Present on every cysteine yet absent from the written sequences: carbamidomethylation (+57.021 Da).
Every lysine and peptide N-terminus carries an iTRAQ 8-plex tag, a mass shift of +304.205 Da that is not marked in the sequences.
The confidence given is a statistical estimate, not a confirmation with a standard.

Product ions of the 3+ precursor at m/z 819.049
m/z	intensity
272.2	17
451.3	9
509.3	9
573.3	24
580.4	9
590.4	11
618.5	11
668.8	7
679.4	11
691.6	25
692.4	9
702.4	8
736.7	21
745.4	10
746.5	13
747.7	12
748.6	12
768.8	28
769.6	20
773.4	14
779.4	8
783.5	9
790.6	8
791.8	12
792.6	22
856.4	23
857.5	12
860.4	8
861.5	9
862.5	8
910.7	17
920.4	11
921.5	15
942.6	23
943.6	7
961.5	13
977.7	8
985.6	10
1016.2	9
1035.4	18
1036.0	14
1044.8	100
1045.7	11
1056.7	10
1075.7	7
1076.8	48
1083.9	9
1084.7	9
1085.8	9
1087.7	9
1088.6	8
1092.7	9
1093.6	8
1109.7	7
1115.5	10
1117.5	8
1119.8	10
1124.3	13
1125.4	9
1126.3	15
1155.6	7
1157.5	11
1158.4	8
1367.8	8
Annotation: 272.2 y2+, 691.6 b8++, 745.4 y6+, 856.4 b11++, 860.4 y7+, 961.5 y8+ or b13++, 1035.4 b14++, 1092.7 b15++
Likeliest peptide: M(ox)M(ox)AFCYQILTDPNFDPR (0.90)
Formula: C101[13C]7H163N26[15N]O32S3; Calculated monoisotopic mass: 2454.1325 Da; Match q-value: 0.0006; Neutral mass: 2454.125 Da

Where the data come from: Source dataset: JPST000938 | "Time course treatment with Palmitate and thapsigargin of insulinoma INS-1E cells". Sample origin: Rattus rattus. The sample: material: INS-1E insulinoma cells; strain: INS-1E. Proteolysis: trypsin. Fragmentation was carried out by CID, with LTQ Orbitrap Velos as the instrument. Fragments were measured at unit resolution, so match them within 0.5 m/z.